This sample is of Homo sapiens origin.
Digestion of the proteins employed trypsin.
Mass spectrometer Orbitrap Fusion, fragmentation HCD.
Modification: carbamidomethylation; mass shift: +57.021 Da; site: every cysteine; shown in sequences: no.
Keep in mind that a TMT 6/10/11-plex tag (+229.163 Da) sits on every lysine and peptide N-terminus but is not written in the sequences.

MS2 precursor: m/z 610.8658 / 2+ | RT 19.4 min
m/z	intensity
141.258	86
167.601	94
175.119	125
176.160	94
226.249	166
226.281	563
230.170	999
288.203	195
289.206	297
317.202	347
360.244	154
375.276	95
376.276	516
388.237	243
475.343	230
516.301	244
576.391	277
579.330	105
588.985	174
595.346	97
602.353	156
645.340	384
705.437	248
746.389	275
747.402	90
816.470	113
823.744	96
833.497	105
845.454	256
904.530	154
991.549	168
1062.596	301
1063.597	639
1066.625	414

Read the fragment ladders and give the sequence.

Precursor (2+) at m/z 610.8658: neutral mass 1219.717 Da.

y series, read from the C-terminus, starting from water plus a proton (19.018):
y1 376.276: +357.258 = K(+229.16)
y2 475.343: +99.067 = V
y3 576.391: +101.048 = T
y4 705.437: +129.046 = E
y5 833.497: +128.060 = Q
y6 904.530: +71.033 = A
Remaining mass between the last y ion and MH+: 316.19 = S with the terminal +229.16

Series: b; read from: N-terminus; start: a proton (1.007):
b1 317.202: +316.195 = S with the terminal +229.16
b2 388.237: +71.035 = A
b3 516.301: +128.064 = Q
b4 645.340: +129.039 = E
b5 746.389: +101.049 = T
b6 845.454: +99.065 = V
Step from the last b ion to MH+ less water: 357.26 = K(+229.16)

The peptide matched here is SAQETVK; its mass is calculated as 1219.718 Da.

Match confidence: confident, 99%
Fragment ions:
230.170,whole tag
289.206,a1
317.202,b1
360.244,a2
376.276,y1
388.237,b2
475.343,y2
516.301,b3
576.391,y3
602.353,p-NH3(2+)
645.340,b4
705.437,y4
746.389,b5
816.470,y5-NH3
833.497,y5
845.454,b6
904.530,y6